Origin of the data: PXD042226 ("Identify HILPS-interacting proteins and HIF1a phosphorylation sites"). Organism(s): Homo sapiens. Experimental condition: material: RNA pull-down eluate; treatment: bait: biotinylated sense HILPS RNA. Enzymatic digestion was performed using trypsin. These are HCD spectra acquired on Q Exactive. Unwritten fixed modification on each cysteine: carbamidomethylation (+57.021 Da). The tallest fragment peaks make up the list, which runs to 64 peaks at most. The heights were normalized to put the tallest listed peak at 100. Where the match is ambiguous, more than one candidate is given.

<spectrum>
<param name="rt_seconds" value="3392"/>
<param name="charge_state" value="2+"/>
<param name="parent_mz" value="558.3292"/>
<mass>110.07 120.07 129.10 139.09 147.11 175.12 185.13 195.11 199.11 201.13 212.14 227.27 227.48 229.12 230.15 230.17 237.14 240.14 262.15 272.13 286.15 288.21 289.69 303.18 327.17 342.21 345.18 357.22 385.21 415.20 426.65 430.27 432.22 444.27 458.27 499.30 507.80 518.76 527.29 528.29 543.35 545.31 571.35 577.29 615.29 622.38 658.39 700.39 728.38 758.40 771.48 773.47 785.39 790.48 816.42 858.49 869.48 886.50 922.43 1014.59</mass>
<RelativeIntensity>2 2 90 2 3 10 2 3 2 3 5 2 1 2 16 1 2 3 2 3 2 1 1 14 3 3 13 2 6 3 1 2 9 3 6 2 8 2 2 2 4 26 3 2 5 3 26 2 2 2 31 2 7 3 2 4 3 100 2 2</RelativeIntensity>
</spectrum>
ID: TKDLIIEQR
Estimated probability: 99%
Alternatives: none
Mods: none | Elemental formula: C48H86N14O16 | Monoisotopic mass: 1114.6346 Da | Mass error: +8.3 ppm | Backbone bonds with an ion: 8 of 8 | Protein: Vigilin (HDLBP, Q00341) | Location: 509-517 | Order taken from the database: none
Annotation:
y7	886.50
y6	771.48
y5	658.39
y4	545.31
b2	230.15
y2	303.18
b3	345.18
y1	175.12
y3	432.22
y8++	507.80
b4	458.27
b2-H2O	212.14
a5	543.35
b3-H2O	327.17
b5	571.35
internal DL-CO	201.13
y7-NH3	869.48
y2-NH3	286.15
internal DL	229.12
y8	1014.59
y4-H2O	527.29